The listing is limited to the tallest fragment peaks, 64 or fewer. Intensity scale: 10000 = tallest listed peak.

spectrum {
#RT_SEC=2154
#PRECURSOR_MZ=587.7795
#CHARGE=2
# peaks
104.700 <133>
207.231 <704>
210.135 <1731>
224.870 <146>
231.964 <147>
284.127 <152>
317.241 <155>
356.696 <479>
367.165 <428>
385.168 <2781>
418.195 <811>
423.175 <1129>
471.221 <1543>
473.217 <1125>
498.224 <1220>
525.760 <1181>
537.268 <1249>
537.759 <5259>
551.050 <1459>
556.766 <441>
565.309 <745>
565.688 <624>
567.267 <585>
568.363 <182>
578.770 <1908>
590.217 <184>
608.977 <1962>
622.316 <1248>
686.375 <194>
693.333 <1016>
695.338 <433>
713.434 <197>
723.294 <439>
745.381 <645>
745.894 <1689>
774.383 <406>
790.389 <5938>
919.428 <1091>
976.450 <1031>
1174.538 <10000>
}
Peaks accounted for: nothing assigned
Match: no peptide assigned
Observed mass: 1173.544 Da

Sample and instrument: The sample derives from Homo sapiens. Cleaved with trypsin. These spectra were measured on maXis.